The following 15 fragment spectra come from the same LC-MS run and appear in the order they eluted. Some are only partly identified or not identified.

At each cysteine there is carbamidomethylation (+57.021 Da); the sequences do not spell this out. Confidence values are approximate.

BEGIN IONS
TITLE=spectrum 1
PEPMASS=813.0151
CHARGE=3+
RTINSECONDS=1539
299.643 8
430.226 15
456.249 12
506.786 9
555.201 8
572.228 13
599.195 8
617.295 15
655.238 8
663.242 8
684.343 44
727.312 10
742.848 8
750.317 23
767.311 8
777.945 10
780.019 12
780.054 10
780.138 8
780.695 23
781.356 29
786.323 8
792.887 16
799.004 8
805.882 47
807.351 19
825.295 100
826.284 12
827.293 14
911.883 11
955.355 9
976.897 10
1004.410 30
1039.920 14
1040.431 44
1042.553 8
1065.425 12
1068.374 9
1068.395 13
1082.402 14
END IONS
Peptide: TSGLAGEPEGELS[Phospho]KEDHENTEK (confidence 35%); TSGLAGEPEGELSKEDHENT[Phospho]EK (confidence 20%)
Fragment ions (first sequence): b5 = 430.226; prec-17^3 = 807.351; y17^2 = 1004.410; y18^2 = 1039.920

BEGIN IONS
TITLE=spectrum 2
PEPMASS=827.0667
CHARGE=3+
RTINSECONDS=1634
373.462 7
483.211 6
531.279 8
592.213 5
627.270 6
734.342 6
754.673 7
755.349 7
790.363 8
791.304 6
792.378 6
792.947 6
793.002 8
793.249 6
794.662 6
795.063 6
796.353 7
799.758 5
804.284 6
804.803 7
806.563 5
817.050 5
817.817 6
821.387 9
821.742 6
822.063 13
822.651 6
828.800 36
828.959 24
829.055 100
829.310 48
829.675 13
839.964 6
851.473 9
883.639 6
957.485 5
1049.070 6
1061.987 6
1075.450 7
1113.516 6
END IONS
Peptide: RPAGSVQNPVY[Phospho]HNQPLNPAPSR (confidence 50%); RPAGS[Phospho]VQNPVYHNQPLNPAPSR (confidence 10%)
Fragment ions (first sequence): prec-17^3 = 821.387; y8 = 851.473; y20^2 = 1113.516

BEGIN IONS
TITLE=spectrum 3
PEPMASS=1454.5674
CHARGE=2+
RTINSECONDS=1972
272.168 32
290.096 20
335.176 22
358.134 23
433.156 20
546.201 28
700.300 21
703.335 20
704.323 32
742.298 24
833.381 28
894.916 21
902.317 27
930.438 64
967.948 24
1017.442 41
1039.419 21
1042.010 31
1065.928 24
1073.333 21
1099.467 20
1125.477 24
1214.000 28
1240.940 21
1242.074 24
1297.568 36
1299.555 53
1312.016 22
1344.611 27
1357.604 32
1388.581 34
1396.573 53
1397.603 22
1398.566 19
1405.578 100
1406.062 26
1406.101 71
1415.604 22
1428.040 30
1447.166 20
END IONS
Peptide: VDSSTNSSPS[Phospho]PQQSESLS[Phospho]PAHTSDFR (confidence 25%); VDSSTNSSPSPQQS[Phospho]ESLS[Phospho]PAHTSDFR (confidence 10%); VDSSTNSSPSPQQSES[Phospho]LS[Phospho]PAHTSDFR (confidence 5%)
Fragment ions (first sequence): DSS internal = 290.096; y7 = 833.381; y8 = 930.438; y18^2 = 1065.928; y11 = 1297.568; prec-98^2 = 1405.578

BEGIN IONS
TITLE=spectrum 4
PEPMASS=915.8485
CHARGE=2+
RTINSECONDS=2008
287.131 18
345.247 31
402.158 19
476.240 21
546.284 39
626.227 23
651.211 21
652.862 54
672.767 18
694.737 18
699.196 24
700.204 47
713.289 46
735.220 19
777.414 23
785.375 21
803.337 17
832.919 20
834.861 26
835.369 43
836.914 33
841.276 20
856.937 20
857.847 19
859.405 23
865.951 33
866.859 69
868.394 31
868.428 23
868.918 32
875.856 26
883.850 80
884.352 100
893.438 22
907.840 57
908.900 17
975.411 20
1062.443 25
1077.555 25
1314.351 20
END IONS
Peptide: [Acetyl]-SDQDHS[Phospho]M[Oxidation]DEMTAVVK (confidence 45%); [Acetyl]-S[Phospho]DQDHSM[Oxidation]DEMTAVVK (confidence 40%)
From protein: Transcription factor Sp1 (SP1, P08047)
Fragment ions (first sequence): y3 = 345.247; b12-98^2 = 694.737; b11-18^2 = 699.196; b12-17^2 = 735.220; y7 = 777.414; b7-98 = 841.276; prec-98^2 = 866.859; prec-64^2 = 883.850; prec-64^2 M+1 = 884.352; b10 = 1314.351

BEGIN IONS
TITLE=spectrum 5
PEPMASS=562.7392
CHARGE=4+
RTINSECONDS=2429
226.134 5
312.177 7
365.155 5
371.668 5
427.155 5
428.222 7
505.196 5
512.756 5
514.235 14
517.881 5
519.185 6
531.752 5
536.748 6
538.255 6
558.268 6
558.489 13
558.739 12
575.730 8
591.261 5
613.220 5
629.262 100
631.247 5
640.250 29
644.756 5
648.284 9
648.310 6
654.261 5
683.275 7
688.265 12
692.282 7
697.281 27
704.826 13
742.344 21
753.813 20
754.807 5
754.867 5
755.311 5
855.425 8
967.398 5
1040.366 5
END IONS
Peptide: SKS[Phospho]LCHDEIENLLDSDHR (confidence 60%); S[Phospho]KSLCHDEIENLLDSDHR (confidence 40%)
From protein: M-phase inducer phosphatase 2 (CDC25B, P30305)
Fragment ions (first sequence): y2 = 312.177; y7^2 = 428.222; y4 = 514.235; b8^2 = 519.185; prec-98^4 = 538.255; b5-98 = 558.268; prec-17^4 = 558.489; prec-17^4 M+1 = 558.739; b9^2 = 575.730; b10-98^2 = 591.261; y5 = 629.262; b10-18^2 = 631.247; b10^2 = 640.250; b11-98^2 = 648.284; b11-18^2 = 688.265; b11^2 = 697.281; b12-98^2 = 704.826; y6 = 742.344; b12^2 = 753.813; y7 = 855.425

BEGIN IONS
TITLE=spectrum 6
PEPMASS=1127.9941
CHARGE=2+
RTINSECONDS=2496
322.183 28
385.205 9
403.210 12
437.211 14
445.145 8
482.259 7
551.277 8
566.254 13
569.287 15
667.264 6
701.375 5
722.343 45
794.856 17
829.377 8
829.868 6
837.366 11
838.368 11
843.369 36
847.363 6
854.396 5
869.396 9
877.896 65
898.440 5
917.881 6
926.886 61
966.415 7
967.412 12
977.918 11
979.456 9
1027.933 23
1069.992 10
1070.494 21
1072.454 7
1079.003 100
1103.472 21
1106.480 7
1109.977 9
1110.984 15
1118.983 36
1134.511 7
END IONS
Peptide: LSTTPS[Phospho]PTSSLHEDGVEDFR (confidence 98%)
Bonds covered: 10 of 19; From protein: TOX high mobility group box family member 4 (TOX4, O94842)
Fragment ions: y2 = 322.183; b4-18 = 385.205; b4 = 403.210; y3 = 437.211; b5-18 = 482.259; y4 = 566.254; b6-98 = 569.287; b6 = 667.264; y6 = 722.343; y14^2 = 794.856; y15-98^2 = 829.377; y7 = 837.366; y7 M+1 = 838.368; b8-18 = 847.363; y16-98^2 = 877.896; y16-18^2 = 917.881; y16^2 = 926.886; y8 = 966.415; b18^2 = 967.412; y18^2 = 1027.933; prec-98^2 = 1079.003; y9 = 1103.472; prec-18^2 = 1118.983; b11-18 = 1134.511

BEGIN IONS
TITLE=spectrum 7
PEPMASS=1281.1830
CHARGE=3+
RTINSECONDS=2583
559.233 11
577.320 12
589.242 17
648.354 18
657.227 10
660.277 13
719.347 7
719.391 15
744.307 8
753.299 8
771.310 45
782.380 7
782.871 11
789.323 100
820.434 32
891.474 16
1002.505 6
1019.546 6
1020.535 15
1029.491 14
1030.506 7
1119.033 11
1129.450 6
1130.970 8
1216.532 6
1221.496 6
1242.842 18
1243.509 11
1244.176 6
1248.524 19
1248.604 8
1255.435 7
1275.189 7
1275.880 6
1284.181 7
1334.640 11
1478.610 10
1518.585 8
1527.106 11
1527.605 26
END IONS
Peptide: SLQDDTEPENGS[Phospho]DISS[Phospho]AENEQTEADQATAAETLSK (confidence 25%); SLQDDTEPENGS[Phospho]DIS[Phospho]SAENEQTEADQATAAETLSK (confidence 20%); SLQDDTEPENGS[Phospho]DISSAENEQT[Phospho]EADQATAAETLSK (confidence 20%); SLQDDTEPENGSDIS[Phospho]S[Phospho]AENEQTEADQATAAETLSK (confidence 5%)
Fragment ions (first sequence): b5 = 559.233; y5 = 577.320; y6 = 648.354; b6 = 660.277; y7 = 719.391; b7-18 = 771.310; y15^2 = 782.380; b7 = 789.323; y8 = 820.434; y9 = 891.474; y10-17 = 1002.505; y10 = 1019.546; b10 = 1129.450; y21^2 = 1130.970; prec-98^3 = 1248.524; prec-18^3 = 1275.189; y13 = 1334.640; y28-17^2 = 1518.585; y28^2 = 1527.106; y28^2 M+1 = 1527.605

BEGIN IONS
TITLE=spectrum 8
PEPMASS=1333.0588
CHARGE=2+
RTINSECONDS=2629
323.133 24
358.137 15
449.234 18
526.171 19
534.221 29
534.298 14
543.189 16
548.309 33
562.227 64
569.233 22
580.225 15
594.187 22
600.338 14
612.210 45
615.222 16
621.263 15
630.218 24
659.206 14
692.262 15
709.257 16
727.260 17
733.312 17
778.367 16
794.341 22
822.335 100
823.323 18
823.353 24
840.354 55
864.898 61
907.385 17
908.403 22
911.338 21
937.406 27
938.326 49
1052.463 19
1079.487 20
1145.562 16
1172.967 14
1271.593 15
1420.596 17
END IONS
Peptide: ECSPSS[Phospho]PLPPLPEDEEGSEVTNSK (confidence 40%); ECS[Phospho]PSSPLPPLPEDEEGSEVTNSK (confidence 35%); ECSPS[Phospho]SPLPPLPEDEEGSEVTNSK (confidence 15%)
From protein: Protein lin-37 homolog (LIN37, Q96GY3)
Fragment ions (first sequence): y4 = 449.234; b5-18 = 543.189; y5 = 548.309; PSS[Phospho]PL internal = 562.227; b6-98 = 630.218; b7-98 = 727.260; b8-98 = 840.354; b9-98 = 937.406; b8 = 938.326; y10 = 1079.487; y13 = 1420.596

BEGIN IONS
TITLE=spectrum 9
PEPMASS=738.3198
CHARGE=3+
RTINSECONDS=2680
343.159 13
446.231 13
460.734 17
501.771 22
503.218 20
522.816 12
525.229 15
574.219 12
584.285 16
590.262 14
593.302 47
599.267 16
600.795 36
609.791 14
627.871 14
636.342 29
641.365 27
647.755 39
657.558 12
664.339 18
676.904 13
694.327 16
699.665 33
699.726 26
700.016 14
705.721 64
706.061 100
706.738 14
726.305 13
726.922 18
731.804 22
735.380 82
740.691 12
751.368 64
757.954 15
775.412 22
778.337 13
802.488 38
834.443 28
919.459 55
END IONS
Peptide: AHSLGGLDPAFTS[Phospho]TEDLNCK (confidence 60%); AHSLGGLDPAFTST[Phospho]EDLNCK (confidence 20%); AHSLGGLDPAFT[Phospho]STEDLNCK (confidence 10%)
From protein: Signal-induced proliferation-associated 1-like protein 3 (SIPA1L3, O60292)
Fragment ions (first sequence): DLN internal = 343.159; y9-98^2 = 525.229; y9^2 = 574.219; b12^2 = 584.285; b7 = 636.342; y10^2 = 647.755; y12^2 = 731.804; b8 = 751.368; y6 = 778.337; b10 = 919.459

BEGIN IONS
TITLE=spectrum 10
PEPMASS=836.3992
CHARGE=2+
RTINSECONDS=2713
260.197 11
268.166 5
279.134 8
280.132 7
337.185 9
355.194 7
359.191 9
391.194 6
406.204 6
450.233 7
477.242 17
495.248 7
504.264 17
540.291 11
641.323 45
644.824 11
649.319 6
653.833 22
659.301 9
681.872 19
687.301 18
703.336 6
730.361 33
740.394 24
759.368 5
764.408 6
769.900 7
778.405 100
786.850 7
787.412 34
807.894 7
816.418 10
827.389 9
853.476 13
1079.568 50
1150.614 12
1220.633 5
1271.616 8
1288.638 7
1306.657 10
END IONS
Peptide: GPLSS[Phospho]APEIVHEDLK (confidence 85%); GPLS[Phospho]SAPEIVHEDLK (confidence 15%)
Bonds covered: 11 of 14; From protein: Cyclin-dependent kinase 16 (CDK16, Q00536)
Fragment ions (first sequence): y2 = 260.197; b3 = 268.166; b4-18 = 337.185; b4 = 355.194; y4 = 504.264; y9^2 = 540.291; y5 = 641.323; y12-98^2 = 653.833; y11^2 = 659.301; y6 = 740.394; y13^2 = 759.368; prec-98^2 = 787.412; y14^2 = 807.894; prec-18^2 = 827.389; y7 = 853.476; y9 = 1079.568; y10 = 1150.614; y12-98 = 1306.657

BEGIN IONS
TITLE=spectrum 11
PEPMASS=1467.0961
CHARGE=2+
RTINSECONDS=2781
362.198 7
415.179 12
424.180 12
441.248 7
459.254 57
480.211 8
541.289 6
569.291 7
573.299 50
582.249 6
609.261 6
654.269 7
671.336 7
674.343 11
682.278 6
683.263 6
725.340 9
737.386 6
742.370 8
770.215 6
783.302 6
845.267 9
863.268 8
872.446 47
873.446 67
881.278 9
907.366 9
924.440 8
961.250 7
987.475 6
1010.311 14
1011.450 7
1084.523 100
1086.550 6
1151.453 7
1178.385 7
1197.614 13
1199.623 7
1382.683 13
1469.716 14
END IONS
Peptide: EEGS[Phospho]LS[Phospho]DTEADAVSGQLPDPTTNPSAGK (confidence 60%); EEGS[Phospho]LSDT[Phospho]EADAVSGQLPDPTTNPSAGK (confidence 20%); EEGSLS[Phospho]DT[Phospho]EADAVSGQLPDPTTNPSAGK (confidence 10%)
From protein: Leucine-rich repeat-containing protein 47 (LRRC47, Q8N1G4)
Fragment ions (first sequence): y4 = 362.198; DPTT internal = 415.179; y5-18 = 441.248; y5 = 459.254; y6 = 573.299; y7 = 674.343; y9 = 872.446; b8-98 = 881.278; b8-18 = 961.250; y10 = 987.475; y11 = 1084.523; y12 = 1197.614; y14 = 1382.683; y15 = 1469.716

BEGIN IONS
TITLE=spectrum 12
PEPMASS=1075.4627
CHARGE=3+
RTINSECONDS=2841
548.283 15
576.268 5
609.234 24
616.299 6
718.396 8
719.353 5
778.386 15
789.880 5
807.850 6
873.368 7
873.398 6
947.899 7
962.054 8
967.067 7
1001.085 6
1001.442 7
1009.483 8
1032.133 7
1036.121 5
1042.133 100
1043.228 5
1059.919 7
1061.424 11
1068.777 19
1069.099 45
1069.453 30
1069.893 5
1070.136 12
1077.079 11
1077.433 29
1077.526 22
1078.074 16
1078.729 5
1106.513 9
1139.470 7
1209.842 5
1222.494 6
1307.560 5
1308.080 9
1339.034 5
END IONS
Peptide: [Gln->pyro-Glu]-QLT[Phospho]PPEGSSKSEQDQAENEGEDSAVLMER (confidence 25%); [Gln->pyro-Glu]-QLTPPEGS[Phospho]SKSEQDQAENEGEDSAVLMER (confidence 10%); [Gln->pyro-Glu]-QLTPPEGSS[Phospho]KSEQDQAENEGEDSAVLMER (confidence 10%); [Gln->pyro-Glu]-QLTPPEGSSKS[Phospho]EQDQAENEGEDSAVLMER (confidence 10%)
Fragment ions (first sequence): y4 = 548.283; y6 = 718.396; b19^2 = 1059.919; prec-18^3 = 1069.453; b11-98 = 1077.526; y10 = 1106.513; b25^2 = 1339.034

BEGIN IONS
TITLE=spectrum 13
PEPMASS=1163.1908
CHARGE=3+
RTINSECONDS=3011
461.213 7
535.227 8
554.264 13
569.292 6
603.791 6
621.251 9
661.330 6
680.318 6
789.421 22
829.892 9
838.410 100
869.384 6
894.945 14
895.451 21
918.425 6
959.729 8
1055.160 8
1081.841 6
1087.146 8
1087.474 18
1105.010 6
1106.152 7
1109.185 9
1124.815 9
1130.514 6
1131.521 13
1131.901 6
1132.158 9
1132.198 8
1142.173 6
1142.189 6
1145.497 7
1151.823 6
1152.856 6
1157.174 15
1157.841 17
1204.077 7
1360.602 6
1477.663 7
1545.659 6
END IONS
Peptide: VEM[Oxidation]GTSSQNDVDM[Oxidation]SWIPQETLNQINKAS[Phospho]PR (confidence 60%)
Fragment ions: y9^2 = 554.264; PQETL internal = 569.292; b6 = 621.251; y11^2 = 661.330; y14-98^2 = 789.421; y14-17^2 = 829.892; y14^2 = 838.410; y15^2 = 894.945; y15^2 M+1 = 895.451; y28^3 = 1087.146; y28^3 M+1 = 1087.474; y18^2 = 1105.010; prec-98^3 = 1130.514; prec-18^3 = 1157.174; y25^2 = 1477.663

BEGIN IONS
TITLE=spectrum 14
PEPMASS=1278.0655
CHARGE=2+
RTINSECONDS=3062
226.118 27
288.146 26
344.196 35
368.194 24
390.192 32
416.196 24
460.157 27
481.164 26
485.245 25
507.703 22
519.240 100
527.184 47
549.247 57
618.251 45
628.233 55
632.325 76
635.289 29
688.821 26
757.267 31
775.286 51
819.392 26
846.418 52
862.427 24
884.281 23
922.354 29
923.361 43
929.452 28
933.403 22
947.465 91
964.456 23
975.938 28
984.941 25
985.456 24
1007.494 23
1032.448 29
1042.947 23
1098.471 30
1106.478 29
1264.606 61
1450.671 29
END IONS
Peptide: MVIQGPSS[Phospho]PQGEAM[Oxidation]VTDVLEDQK (confidence 70%); MVIQGPS[Phospho]SPQGEAM[Oxidation]VTDVLEDQK (confidence 15%)
From protein: TP53-binding protein 1 (TP53BP1, Q12888)
Fragment ions (first sequence): PQ internal = 226.118; b3 = 344.196; y4 = 519.240; y5 = 632.325; y12-17^2 = 688.821; y7 = 846.418; y8-18 = 929.452; y8 = 947.465; b10-98 = 1007.494; y20^2 = 1106.478; y11 = 1264.606; y13 = 1450.671

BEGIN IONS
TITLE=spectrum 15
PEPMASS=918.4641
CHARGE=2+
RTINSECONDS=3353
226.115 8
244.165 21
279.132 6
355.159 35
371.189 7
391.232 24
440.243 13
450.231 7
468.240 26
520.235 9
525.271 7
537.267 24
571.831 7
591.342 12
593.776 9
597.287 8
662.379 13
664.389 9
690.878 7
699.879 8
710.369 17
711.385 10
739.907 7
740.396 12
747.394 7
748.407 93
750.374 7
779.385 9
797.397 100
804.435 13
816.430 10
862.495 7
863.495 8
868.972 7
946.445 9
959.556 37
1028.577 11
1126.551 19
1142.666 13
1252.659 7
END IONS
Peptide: LEPQELS[Phospho]PLSATVFPK (confidence 99%)
Bonds covered: 10 of 15
Fragment ions: PQ internal = 226.115; y2 = 244.165; EPQ internal = 355.159; QEL internal = 371.189; y3 = 391.232; b4-18 = 450.231; b4 = 468.240; y5 = 591.342; b5 = 597.287; y6 = 662.379; y13-98^2 = 699.879; b6 = 710.369; y14-98^2 = 748.407; b7-98 = 779.385; y14^2 = 797.397; y8 = 862.495; y9 = 959.556; y10-98 = 1028.577; y10 = 1126.551

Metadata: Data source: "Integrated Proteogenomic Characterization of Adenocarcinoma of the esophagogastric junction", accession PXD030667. Origin (species): Homo sapiens. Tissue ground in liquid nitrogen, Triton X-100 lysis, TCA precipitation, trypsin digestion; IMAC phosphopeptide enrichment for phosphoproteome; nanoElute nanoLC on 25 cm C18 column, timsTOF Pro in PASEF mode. Enzymatic digestion was performed using trypsin.